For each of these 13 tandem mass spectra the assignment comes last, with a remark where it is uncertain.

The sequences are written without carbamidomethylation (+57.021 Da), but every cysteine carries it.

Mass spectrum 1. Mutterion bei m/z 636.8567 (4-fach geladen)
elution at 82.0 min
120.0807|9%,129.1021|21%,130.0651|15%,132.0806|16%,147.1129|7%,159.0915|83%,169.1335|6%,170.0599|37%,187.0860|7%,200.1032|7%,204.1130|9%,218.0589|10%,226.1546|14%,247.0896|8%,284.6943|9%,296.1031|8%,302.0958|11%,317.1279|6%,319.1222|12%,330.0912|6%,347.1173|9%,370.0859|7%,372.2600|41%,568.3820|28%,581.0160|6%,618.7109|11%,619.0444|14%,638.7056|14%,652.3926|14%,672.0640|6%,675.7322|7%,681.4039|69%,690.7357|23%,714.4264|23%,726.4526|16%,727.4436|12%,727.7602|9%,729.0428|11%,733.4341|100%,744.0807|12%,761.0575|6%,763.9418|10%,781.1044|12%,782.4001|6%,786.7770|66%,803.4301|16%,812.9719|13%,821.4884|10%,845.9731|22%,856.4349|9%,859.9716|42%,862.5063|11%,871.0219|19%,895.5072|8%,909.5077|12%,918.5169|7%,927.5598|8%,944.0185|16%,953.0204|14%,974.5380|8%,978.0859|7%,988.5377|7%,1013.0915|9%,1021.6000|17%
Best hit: WCGVSTLVVFNRPANARRLSLK (90%)
Fragment ions: 120.0807 is immonium F; 129.1021 is y1-H2O; 147.1129 is y1; 159.0915 is immonium W; 218.0589 is int CG; 317.1279 is int CGV; 319.1222 is a2; 347.1173 is b2; 581.0160 is y15+++; 618.7109 is y16+++; 619.0444 is y16+++ 13C; 652.3926 is y17+++; 681.4039 is y18+++; 714.4264 is y19+++; 733.4341 is y20+++; 786.7770 is y21+++; 812.9719 is y14-NH3++; 821.4884 is y14++; 862.5063 is y15-NH3++; 871.0219 is y15++; 927.5598 is y16++; 978.0859 is y17++; 1013.0915 is y18-NH3++; 1021.6000 is y18++

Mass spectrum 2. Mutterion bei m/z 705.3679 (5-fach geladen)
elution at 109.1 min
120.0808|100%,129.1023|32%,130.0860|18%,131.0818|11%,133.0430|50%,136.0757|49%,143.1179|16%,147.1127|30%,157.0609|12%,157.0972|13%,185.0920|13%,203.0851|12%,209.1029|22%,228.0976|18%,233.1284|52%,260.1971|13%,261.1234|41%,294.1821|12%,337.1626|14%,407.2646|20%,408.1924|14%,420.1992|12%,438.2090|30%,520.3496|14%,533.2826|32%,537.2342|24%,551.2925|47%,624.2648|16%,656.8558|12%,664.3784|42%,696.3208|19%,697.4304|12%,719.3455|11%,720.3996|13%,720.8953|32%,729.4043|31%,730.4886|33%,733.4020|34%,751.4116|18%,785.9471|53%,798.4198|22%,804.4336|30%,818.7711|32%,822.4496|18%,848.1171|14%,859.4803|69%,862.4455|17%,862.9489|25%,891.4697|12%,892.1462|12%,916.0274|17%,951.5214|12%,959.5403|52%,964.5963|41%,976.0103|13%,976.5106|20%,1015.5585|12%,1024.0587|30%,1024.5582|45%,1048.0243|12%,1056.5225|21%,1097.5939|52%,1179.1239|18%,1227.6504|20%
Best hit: AHQTILSACSPYFESIFLQNNHPHPIIFLK (99%)
Fragment ions: 120.0808 is immonium F; 129.1023 is y1-H2O; 130.0860 is y1-NH3; 133.0430 is immonium C(cam); 136.0757 is immonium Y; 147.1127 is y1; 157.0972 is int SP-CO; 185.0920 is int SP; 209.1029 is b2; 233.1284 is int PY-CO; 260.1971 is y2; 261.1234 is int PY; 337.1626 is b3; 407.2646 is y3; 408.1924 is int PYF; 420.1992 is b4-H2O; 438.2090 is b4; 520.3496 is y4; 533.2826 is b5-H2O; 537.2342 is int PYFE; 551.2925 is b5; 624.2648 is int PYFES; 656.8558 is y11-NH3++; 664.3784 is b6; 720.8953 is y12-NH3++; 729.4043 is y12++; 730.4886 is y6; 733.4020 is b7-H2O; 751.4116 is b7; 785.9471 is y13++; 804.4336 is b8-H2O; 818.7711 is y20+++; 822.4496 is b8; 859.4803 is y14++; 916.0274 is y15++; 959.5403 is y16++; 964.5963 is y8; 1024.0587 is y17++; 1024.5582 is y17++ 13C; 1097.5939 is y18++; 1179.1239 is y19++; 1227.6504 is y20++

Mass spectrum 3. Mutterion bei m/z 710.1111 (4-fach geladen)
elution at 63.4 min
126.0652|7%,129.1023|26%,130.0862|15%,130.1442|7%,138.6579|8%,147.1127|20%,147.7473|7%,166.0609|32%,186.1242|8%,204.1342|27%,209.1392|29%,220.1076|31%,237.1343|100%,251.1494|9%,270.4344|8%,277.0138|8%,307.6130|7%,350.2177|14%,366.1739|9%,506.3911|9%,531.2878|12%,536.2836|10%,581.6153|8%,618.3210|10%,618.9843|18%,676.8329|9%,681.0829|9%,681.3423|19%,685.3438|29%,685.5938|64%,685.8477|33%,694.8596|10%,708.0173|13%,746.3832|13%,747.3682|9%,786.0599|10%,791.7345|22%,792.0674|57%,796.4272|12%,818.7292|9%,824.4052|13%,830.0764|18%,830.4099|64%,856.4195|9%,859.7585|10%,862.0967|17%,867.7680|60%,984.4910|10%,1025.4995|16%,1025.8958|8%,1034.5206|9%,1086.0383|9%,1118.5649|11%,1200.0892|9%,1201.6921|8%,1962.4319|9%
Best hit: VHIDHGIPDFDRRYVYHVAAGSQGK (90%)
Fragment ions: 129.1023 is y1-H2O; 130.0862 is y1-NH3; 147.1127 is y1; 186.1242 is y2-H2O; 204.1342 is y2; 209.1392 is a2; 237.1343 is b2; 350.2177 is b3; 531.2878 is y14+++; 618.3210 is y7; 685.3438 is y24++++; 685.5938 is y24++++ 13C; 685.8477 is y24++++ 13C2; 791.7345 is y21+++; 792.0674 is y21+++ 13C; 796.4272 is y14++; 830.0764 is y22+++; 867.7680 is y23+++; 984.4910 is b9; 1118.5649 is y20++

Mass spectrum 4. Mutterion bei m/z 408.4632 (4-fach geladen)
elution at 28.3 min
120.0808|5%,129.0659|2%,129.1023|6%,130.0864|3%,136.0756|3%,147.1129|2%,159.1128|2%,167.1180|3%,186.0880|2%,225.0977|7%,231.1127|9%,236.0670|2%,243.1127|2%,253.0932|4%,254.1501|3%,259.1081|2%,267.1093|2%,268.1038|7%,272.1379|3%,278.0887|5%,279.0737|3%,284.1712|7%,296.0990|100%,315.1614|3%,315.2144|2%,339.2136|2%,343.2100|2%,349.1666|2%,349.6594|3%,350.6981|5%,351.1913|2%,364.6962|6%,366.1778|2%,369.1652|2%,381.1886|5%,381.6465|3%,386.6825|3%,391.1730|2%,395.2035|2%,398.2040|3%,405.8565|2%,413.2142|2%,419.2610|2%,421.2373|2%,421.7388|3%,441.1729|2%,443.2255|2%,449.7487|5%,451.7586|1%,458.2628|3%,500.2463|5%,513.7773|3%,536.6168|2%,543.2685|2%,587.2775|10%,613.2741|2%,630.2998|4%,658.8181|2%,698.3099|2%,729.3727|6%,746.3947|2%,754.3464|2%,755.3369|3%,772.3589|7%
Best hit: QFQRSVIGQSSEHK (99%)
Fragment ions: 120.0808 is immonium F; 129.1023 is y1-H2O; 130.0864 is y1-NH3; 147.1129 is y1; 259.1081 is b2-NH3; 272.1379 is b4-NH3++; 284.1712 is y2; 315.1614 is b5-H2O++; 343.2100 is int RSV; 349.1666 is y6-H2O++; 349.6594 is y6-NH3++; 364.6962 is b6-H2O++; 386.6825 is y7++; 395.2035 is y3-H2O; 413.2142 is y3; 421.2373 is b7-H2O++; 441.1729 is int SSEH; 443.2255 is y8++; 449.7487 is b8-H2O++; 500.2463 is y4; 513.7773 is b9-H2O++; 543.2685 is b4-NH3; 587.2775 is y5; 630.2998 is b5-NH3; 698.3099 is y6-NH3; 729.3727 is b6-NH3; 746.3947 is b6; 754.3464 is y7-H2O; 755.3369 is y7-NH3; 772.3589 is y7

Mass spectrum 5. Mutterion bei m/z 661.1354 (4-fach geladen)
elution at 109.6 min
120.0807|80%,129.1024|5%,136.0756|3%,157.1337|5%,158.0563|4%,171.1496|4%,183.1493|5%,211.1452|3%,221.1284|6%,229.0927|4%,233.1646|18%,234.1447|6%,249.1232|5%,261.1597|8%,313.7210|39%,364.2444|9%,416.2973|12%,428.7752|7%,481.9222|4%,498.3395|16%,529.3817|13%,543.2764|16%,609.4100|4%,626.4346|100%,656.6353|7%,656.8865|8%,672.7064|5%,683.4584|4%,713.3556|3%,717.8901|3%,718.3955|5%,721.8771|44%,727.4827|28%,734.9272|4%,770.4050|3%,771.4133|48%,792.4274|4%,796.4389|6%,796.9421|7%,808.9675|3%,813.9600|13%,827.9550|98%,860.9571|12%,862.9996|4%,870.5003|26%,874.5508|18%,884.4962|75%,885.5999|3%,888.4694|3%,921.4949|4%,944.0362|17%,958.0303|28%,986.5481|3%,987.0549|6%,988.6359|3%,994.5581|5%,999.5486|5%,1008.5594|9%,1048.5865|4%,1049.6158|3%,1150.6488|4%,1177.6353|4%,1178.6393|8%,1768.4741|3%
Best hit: ALDNRLFNVRQDVLLFTPILRK (90%)
Fragment ions: 120.0807 is immonium F; 129.1024 is y1-H2O; 157.1337 is a2; 183.1493 is int PI-CO; 211.1452 is int PI; 221.1284 is int FT-CO; 233.1646 is int LF-CO; 249.1232 is int FT; 261.1597 is int LF; 313.7210 is y5++; 364.2444 is y6++; 416.2973 is y3; 428.7752 is y7-H2O++; 529.3817 is y4; 609.4100 is y5-NH3; 626.4346 is y5; 656.6353 is p-H2O++++; 656.8865 is p-NH3++++; 672.7064 is b17+++; 721.8771 is b12++; 727.4827 is y6; 771.4133 is b13++; 827.9550 is b14++; 874.5508 is y7; 884.4962 is b15++; 958.0303 is b16++; 999.5486 is b17-H2O++; 1008.5594 is b17++

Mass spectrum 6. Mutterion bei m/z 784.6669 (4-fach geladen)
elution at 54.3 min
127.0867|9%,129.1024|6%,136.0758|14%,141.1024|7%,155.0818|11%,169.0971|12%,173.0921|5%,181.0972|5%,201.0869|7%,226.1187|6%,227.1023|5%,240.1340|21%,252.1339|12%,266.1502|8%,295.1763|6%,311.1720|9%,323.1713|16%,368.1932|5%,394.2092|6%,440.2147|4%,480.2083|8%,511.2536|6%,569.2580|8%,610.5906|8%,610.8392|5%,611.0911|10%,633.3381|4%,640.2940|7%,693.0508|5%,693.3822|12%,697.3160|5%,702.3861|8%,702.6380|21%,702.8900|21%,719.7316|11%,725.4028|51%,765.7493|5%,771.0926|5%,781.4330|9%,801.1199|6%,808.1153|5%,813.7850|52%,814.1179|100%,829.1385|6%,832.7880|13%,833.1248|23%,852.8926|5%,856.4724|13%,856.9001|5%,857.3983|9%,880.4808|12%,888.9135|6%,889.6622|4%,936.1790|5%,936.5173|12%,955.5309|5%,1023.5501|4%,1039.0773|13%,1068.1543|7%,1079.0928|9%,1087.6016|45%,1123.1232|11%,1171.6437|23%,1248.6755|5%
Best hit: EAEPAAAGPPAPPAPPAARASRQLPAPPSQHK (90%)
Fragment ions: 129.1024 is y1-H2O; 173.0921 is a2; 201.0869 is b2; 226.1187 is int AGP; 240.1340 is int PAA; 252.1339 is int GPP; 266.1502 is int PPA; 311.1720 is int PAAA; 323.1713 is int AGPP; 368.1932 is int PAAAG; 480.2083 is b5-H2O; 569.2580 is b6; 640.2940 is b7; 693.0508 is y20+++; 693.3822 is y20+++ 13C; 697.3160 is b8; 702.3861 is y29++++; 702.6380 is y29++++ 13C; 702.8900 is y29++++ 13C2; 725.4028 is y21+++; 781.4330 is y23+++; 813.7850 is y24+++; 814.1179 is y24+++ 13C; 832.7880 is y25+++; 833.1248 is y25+++ 13C; 856.4724 is y26+++; 936.1790 is y29+++; 936.5173 is y29+++ 13C; 1039.0773 is y20++; 1079.0928 is y21-NH3++; 1087.6016 is y21++; 1123.1232 is y22++; 1171.6437 is y23++; 1248.6755 is y25++

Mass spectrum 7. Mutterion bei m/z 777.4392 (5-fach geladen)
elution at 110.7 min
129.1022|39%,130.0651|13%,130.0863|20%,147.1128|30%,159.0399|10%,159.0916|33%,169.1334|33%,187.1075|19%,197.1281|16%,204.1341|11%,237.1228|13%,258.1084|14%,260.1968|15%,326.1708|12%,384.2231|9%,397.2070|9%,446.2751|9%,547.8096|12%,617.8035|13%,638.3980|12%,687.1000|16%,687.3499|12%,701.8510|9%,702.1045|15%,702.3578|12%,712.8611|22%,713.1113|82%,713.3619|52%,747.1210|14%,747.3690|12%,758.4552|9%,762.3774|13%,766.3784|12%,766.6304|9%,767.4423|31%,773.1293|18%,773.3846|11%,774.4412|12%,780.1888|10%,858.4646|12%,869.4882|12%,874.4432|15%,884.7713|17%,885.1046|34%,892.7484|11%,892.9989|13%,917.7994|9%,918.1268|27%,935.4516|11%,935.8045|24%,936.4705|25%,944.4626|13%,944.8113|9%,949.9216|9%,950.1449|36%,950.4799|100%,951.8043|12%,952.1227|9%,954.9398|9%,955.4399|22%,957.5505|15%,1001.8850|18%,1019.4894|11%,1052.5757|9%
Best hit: LRSLPAELGDLIQLRELHLHNNYLRVLPYELGK (60%); another sequence or form (40%)
Fragment ions: 129.1022 is y1-H2O; 130.0863 is y1-NH3; 147.1128 is y1; 187.1075 is y2-NH3; 204.1341 is y2; 384.2231 is b7++; 638.3980 is b6; 767.4423 is b7; 858.4646 is y14++; 1001.8850 is y25+++; 1052.5757 is b10

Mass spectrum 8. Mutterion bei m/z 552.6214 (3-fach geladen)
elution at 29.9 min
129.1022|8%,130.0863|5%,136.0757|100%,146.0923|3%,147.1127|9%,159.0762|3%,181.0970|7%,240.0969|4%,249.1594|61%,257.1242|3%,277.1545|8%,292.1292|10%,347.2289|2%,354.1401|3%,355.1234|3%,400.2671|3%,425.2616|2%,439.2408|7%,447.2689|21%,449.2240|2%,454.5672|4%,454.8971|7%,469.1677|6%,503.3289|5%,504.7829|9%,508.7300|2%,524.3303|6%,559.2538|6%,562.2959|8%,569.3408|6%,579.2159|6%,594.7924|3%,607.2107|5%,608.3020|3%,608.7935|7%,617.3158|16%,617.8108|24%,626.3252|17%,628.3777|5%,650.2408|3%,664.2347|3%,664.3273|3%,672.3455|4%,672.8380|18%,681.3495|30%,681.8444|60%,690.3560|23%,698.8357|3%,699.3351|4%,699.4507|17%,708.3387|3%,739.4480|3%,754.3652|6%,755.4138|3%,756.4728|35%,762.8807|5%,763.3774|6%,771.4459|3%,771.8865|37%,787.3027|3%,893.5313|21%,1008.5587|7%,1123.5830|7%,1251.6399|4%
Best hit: LYQQDDHGPVRTVK (99%)
Fragment ions: 129.1022 is y1-H2O; 130.0863 is y1-NH3; 136.0757 is immonium Y; 147.1127 is y1; 249.1594 is a2; 257.1242 is int QQ; 277.1545 is b2; 292.1292 is int YQ; 347.2289 is y3; 447.2689 is y8++; 503.3289 is y4; 504.7829 is y9++; 562.2959 is y10++; 617.3158 is y11-H2O++; 617.8108 is y11-NH3++; 626.3252 is y11++; 681.3495 is y12-H2O++; 681.8444 is y12-NH3++; 690.3560 is y12++; 699.4507 is y6; 739.4480 is y7-NH3; 756.4728 is y7; 762.8807 is y13-H2O++; 763.3774 is y13-NH3++; 771.8865 is y13++; 893.5313 is y8; 1008.5587 is y9; 1123.5830 is y10; 1251.6399 is y11

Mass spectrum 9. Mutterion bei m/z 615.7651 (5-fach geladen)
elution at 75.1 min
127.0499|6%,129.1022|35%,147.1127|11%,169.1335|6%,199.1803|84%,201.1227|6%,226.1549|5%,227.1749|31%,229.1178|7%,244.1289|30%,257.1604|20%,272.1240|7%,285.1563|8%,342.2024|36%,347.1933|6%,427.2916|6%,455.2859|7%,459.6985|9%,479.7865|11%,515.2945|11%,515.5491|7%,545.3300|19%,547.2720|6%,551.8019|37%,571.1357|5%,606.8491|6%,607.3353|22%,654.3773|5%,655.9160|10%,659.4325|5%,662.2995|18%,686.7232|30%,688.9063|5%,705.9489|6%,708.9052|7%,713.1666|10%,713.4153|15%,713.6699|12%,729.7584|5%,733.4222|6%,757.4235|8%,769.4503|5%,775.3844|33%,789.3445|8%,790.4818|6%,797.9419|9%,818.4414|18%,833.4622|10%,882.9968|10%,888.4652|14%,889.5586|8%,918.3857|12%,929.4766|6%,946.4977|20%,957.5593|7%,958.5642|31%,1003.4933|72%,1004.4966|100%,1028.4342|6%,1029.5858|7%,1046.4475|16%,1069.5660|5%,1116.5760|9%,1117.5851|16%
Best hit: KPPPVATVVKPPVVAEEVRPPKVDPTLSK (90%)
Fragment ions: 129.1022 is y1-H2O; 147.1127 is y1; 226.1549 is b2; 545.3300 is y5; 654.3773 is y18+++; 655.9160 is b13++; 686.7232 is y19+++; 733.4222 is y13++; 769.4503 is p++++; 790.4818 is b8; 797.9419 is y14++; 833.4622 is y15++; 882.9968 is y16++; 889.5586 is b9; 1029.5858 is y19++

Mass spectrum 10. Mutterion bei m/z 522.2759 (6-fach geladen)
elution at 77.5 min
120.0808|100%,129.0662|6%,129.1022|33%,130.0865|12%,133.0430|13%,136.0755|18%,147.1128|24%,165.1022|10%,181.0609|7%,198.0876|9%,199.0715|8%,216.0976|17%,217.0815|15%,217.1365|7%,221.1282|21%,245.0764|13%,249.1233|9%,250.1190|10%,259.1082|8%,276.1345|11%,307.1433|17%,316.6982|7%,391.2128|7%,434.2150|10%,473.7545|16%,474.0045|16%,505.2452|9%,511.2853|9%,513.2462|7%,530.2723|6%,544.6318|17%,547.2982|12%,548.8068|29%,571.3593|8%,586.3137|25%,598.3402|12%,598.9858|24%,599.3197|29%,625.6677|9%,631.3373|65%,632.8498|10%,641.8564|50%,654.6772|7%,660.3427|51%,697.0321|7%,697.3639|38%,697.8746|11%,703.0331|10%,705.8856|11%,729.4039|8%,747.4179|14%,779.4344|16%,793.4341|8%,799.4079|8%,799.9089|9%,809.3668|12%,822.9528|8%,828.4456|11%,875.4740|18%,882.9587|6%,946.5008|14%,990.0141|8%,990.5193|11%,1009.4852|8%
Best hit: NYRLLSQFQSPYTGRIYGRHITGLCK (99%)
Fragment ions: 120.0808 is immonium F; 129.1022 is y1-H2O; 130.0865 is y1-NH3; 133.0430 is immonium C(cam); 136.0755 is immonium Y; 147.1128 is y1; 198.0876 is int SQ-H2O; 216.0976 is int SQ; 250.1190 is a2; 276.1345 is int QF; 307.1433 is y2; 434.2150 is b3; 530.2723 is b4-NH3; 544.6318 is y14+++; 547.2982 is b4; 598.9858 is y15+++; 599.3197 is y15+++ 13C; 631.3373 is y16+++; 660.3427 is y17+++; 703.0331 is y18+++; 729.4039 is b6-H2O; 747.4179 is b6; 799.9089 is b13++; 828.4456 is y7; 875.4740 is b7; 946.5008 is y16++; 990.0141 is y17++; 990.5193 is y17++ 13C

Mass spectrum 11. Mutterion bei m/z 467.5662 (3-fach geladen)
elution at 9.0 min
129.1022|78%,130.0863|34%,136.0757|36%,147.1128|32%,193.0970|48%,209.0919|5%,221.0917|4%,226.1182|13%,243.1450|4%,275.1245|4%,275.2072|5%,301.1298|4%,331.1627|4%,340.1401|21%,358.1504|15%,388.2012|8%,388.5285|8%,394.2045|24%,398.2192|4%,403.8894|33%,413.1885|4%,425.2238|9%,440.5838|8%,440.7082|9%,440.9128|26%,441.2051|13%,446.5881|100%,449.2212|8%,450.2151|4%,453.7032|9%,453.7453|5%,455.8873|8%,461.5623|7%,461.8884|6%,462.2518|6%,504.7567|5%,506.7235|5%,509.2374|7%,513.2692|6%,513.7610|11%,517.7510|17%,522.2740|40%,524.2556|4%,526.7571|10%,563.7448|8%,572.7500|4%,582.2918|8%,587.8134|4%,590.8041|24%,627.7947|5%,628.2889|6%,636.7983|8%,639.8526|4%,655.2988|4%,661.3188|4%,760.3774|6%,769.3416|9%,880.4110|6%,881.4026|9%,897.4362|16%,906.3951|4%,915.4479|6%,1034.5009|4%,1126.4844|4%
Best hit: GYHHRTEMNKK (99%)
Fragment ions: 129.1022 is y1-H2O; 130.0863 is y1-NH3; 136.0757 is immonium Y; 147.1128 is y1; 193.0970 is a2; 221.0917 is b2; 243.1450 is int NK; 275.1245 is int HH; 275.2072 is y2; 301.1298 is int YH; 340.1401 is b3-H2O; 358.1504 is b3; 394.2045 is y9+++; 441.2051 is b7++; 453.7453 is y7++; 461.5623 is p-H2O+++; 461.8884 is p-NH3+++; 506.7235 is b8++; 513.2692 is y8-H2O++; 513.7610 is y8-NH3++; 522.2740 is y8++; 524.2556 is int HRTE; 563.7448 is b9++; 582.2918 is y9-NH3++; 590.8041 is y9++; 627.7947 is b10++; 881.4026 is b7; 1126.4844 is b9

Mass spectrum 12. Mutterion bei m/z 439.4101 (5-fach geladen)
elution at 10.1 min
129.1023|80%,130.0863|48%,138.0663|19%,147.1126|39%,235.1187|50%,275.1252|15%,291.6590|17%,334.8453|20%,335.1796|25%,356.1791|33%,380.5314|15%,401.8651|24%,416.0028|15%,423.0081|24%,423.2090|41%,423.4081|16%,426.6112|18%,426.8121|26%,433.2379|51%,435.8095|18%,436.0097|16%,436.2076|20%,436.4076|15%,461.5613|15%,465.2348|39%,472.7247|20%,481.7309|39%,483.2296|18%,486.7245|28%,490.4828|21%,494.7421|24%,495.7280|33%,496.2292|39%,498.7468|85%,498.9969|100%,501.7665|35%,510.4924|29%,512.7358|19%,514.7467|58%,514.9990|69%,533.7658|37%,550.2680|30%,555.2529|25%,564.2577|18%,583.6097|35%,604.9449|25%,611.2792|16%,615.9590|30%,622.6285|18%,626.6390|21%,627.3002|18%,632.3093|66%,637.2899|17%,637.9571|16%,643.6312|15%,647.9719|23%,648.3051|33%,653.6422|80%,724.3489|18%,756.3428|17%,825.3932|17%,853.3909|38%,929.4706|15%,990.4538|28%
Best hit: HPGGRGNAGGEHHHRINM(+15.99)DK (90%)
Fragment ions: 129.1023 is y1-H2O; 130.0863 is y1-NH3; 147.1126 is y1; 235.1187 is b2; 356.1791 is y8+++; 401.8651 is y9+++; 426.6112 is p-CH4SO^5; 426.8121 is p-CH4SO^5 13C; 433.2379 is y7-CH4SO++; 435.8095 is p-H2O^5; 436.0097 is p-NH3^5; 436.2076 is p-NH3^5 13C; 436.4076 is p-NH3^5 13C2; 465.2348 is y7++; 486.7245 is b11-H2O++; 495.7280 is b11++; 496.2292 is b11++ 13C; 501.7665 is y8-CH4SO++; 533.7658 is y8++; 555.2529 is b12-H2O++; 564.2577 is b12++; 653.6422 is y18+++; 929.4706 is y7; 990.4538 is b11

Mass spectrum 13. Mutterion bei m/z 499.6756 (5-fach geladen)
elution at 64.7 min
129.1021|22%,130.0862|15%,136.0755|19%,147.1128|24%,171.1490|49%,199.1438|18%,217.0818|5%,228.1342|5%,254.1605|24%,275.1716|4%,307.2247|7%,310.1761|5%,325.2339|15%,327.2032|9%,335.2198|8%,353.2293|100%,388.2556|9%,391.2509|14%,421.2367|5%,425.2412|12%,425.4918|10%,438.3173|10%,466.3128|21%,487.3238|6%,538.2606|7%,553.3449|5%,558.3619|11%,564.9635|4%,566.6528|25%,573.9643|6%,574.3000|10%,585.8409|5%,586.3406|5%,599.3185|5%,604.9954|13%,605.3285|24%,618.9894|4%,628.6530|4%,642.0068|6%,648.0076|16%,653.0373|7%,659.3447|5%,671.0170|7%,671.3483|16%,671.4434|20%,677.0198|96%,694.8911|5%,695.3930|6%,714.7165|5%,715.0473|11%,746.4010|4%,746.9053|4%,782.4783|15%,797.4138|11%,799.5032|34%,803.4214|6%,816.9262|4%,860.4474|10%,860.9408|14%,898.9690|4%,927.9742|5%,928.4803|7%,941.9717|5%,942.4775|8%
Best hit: RPVISEDERLELLRLHNNYK (99%)
Fragment ions: 129.1021 is y1-H2O; 130.0862 is y1-NH3; 136.0755 is immonium Y; 147.1128 is y1; 217.0818 is int SE; 254.1605 is b2; 310.1761 is y2; 325.2339 is a3; 335.2198 is b3-H2O; 353.2293 is b3; 438.3173 is a4; 466.3128 is b4; 538.2606 is y4; 553.3449 is b5; 566.6528 is y13+++; 585.8409 is y9++; 586.3406 is y9++ 13C; 604.9954 is y14+++; 605.3285 is y14+++ 13C; 648.0076 is y15+++; 653.0373 is b16+++; 677.0198 is y16+++; 714.7165 is y17+++; 715.0473 is y17+++ 13C; 797.4138 is b7

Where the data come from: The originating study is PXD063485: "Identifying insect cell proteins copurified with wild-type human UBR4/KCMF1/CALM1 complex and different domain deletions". The sample originates from Trichoplusia ni. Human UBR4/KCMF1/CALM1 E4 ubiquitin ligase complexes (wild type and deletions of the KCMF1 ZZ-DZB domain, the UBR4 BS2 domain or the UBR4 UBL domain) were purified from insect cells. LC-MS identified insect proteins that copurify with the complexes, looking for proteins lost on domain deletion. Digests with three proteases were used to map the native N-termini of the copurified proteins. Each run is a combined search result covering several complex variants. Sample details: strain: High Five cells; material: purified recombinant human UBR4/KCMF1/CALM1 complex with copurified insect proteins; extract: HisTrap affinity and size-exclusion purification. The proteins had been digested by trypsin. Run on Orbitrap Exploris 480, fragmented with HCD.